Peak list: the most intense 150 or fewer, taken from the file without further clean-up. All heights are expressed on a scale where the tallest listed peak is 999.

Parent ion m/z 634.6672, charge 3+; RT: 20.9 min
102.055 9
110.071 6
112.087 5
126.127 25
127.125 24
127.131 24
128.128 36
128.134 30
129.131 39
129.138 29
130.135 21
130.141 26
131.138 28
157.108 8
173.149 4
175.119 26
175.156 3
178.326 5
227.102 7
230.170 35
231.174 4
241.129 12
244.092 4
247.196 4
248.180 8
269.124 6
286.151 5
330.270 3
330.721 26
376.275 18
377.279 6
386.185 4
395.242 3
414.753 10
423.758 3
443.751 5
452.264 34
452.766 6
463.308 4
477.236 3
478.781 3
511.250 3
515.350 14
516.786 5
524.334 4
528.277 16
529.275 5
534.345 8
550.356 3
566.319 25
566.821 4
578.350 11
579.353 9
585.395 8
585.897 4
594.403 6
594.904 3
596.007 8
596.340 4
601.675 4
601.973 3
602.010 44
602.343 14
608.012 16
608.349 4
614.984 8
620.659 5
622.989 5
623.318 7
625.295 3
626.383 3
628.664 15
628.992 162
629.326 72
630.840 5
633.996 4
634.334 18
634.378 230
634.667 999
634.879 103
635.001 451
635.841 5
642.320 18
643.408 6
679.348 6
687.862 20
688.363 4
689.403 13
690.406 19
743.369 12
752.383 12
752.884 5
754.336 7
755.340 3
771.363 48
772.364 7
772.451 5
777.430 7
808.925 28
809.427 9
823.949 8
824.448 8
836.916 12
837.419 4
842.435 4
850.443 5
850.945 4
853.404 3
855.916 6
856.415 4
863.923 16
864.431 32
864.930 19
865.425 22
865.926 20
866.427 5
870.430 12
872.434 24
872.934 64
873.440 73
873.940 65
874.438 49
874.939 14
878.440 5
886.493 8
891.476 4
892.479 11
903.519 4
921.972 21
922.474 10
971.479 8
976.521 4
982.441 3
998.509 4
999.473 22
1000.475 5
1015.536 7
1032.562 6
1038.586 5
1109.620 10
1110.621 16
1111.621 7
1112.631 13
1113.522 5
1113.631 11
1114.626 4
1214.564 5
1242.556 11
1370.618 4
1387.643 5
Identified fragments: imm(E) 102.055, imm(R-NH3) 112.087, reporter ion 126.127, reporter ion 127.125, reporter ion 127.131, reporter ion 128.128, reporter ion 128.134, reporter ion 129.131, reporter ion 129.138, reporter ion 130.135, reporter ion 130.141, reporter ion 131.138, y1-H2O+ 157.108, y1+ 175.119, intact tag 230.170, intact tag isotope 231.174, internal-EN 244.092, b2-NH3+ 269.124, b2+ 286.151, y3++ 330.721, b6++ 386.185, y4++ 395.242, y5-NH3++ 443.751, y5++ 452.264, y5++ isotope 452.766, b4-NH3+ 511.250, y2-NH3+ 515.350, y6++ 516.786, b4+ 528.277, y7++ 566.319, y7++ isotope 566.821, b5-NH3+ 625.295, precursor-H2O+++ 628.664, precursor-NH3+++ 628.992, precursor-NH3+++ isotope 629.326, y8++ 630.840, precursor+++ 634.667, precursor+++ isotope 635.001, b5+ 642.320, y3-NH3+ 643.408, y9-NH3++ 679.348, y9++ 687.862, y9++ isotope 688.363, a6+ 743.369, y10++ 752.383, y10++ isotope 752.884, b6-NH3+ 754.336, b6-NH3+ isotope 755.340, b6+ 771.363, b6+ isotope 772.364, y4-NH3+ 772.451, y11++ 808.925, y11++ isotope 809.427, a7+ 842.435, b7-NH3+ 853.404, b7+ 870.430, y5-NH3+ 886.493, y5+ 903.519, a8+ 971.479, b8-NH3+ 982.441, b8+ 999.473, b8+ isotope 1000.475, y6-NH3+ 1015.536, y6+ 1032.562, b9+ 1113.522, a10+ 1214.564, b10+ 1242.556, b11+ 1370.618
Rank 1: RELENEVENEQK(tmt)R - near certain
Chemical formula: C75[13C]4H133N24[15N]O29
Monoisotopic mass: 1900.9806 Da
Error: -0.4 ppm
Bonds covered: 11 of 12

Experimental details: This sample is of Mus musculus origin. Conditions of this sample: strain: C57BL/6J; material: quadriceps muscle; extract: TiO2 phosphopeptide enrichment (acetyl-lysine flow-through); sex: female; mixed groups: young, aged, aged + Corylin, pooled reference. Proteins were cut into peptides with trypsin. Instrument used: Orbitrap Fusion Lumos.